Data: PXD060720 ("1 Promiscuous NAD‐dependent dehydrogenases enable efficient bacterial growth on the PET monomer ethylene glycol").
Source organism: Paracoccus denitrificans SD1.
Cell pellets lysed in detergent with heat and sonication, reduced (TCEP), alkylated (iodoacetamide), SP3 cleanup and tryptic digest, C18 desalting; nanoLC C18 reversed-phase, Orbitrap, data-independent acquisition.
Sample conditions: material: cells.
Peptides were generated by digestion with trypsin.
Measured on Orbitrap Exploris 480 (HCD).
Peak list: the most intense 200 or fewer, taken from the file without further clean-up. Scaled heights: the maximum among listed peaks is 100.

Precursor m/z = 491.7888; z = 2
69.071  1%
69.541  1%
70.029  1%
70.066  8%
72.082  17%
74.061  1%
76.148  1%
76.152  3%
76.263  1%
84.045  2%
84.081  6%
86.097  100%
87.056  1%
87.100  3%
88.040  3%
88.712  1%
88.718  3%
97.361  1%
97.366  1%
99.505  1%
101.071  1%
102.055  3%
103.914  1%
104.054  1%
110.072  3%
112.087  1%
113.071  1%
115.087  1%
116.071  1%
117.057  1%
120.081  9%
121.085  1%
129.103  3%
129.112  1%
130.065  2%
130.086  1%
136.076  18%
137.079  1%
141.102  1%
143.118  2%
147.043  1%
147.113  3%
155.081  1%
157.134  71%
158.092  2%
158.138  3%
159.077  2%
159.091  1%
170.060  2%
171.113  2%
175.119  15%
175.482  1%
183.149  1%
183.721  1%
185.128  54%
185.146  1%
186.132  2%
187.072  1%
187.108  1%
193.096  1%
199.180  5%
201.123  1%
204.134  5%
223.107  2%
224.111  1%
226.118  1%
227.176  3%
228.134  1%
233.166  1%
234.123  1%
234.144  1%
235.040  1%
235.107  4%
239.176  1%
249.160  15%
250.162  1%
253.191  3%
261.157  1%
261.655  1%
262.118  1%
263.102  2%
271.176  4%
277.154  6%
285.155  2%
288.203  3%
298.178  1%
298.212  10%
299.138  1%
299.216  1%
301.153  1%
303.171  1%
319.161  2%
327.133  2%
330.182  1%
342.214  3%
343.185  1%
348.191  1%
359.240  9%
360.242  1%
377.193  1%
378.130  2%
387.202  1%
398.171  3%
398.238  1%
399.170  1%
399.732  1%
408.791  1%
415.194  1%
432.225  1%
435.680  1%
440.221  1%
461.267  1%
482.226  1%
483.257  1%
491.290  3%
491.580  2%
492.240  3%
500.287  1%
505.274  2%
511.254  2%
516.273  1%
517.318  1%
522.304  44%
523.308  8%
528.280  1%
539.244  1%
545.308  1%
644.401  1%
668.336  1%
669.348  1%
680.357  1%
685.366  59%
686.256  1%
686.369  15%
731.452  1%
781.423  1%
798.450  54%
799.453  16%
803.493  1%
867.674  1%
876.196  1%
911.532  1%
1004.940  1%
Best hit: ALLYYALR, 99%
Modifications: none | Chemical formula: C48H75N11O11 | Calculated mass: 981.5648 Da | Mass error: -1.7 ppm | Matched intensity: 80% | Bonds covered: 7 of 7 | Protein: WYL domain-containing protein (Pden_2085, A1B3T3) | Location: 264-271 | Precursor neutral mass: 981.563 Da | Order not shown by the fragments: none
Ion assignments:
86.097: Imm-L/I
87.100: Imm-L/I M+1
112.087: Imm-R-NH3
129.112: Imm-R
136.076: Imm-Y
137.079: Imm-Y M+1
157.134: a2
158.092: y1-NH3
158.138: a2 M+1
175.119: y1
185.128: b2
186.132: b2 M+1
199.180: int LL-CO
227.176: int LL
235.107: int YA
249.160: int LY-CO
250.162: int LY-CO M+1
261.655: y4(2+)
271.176: y2-NH3
277.154: int LY
288.203: y2
298.212: b3
299.138: int YY-CO
299.216: b3 M+1
327.133: int YY
342.214: y3-NH3
343.185: y5(2+)
348.191: int YAL
359.240: y3
360.242: y3 M+1
398.171: int YYA
399.170: int YYA M+1
399.732: y6(2+)
440.221: int LYY
505.274: y4-NH3
511.254: int LYYA
522.304: y4
523.308: y4 M+1
668.336: y5-NH3
685.366: y5
686.369: y5 M+1
781.423: y6-NH3
798.450: y6
799.453: y6 M+1
911.532: y7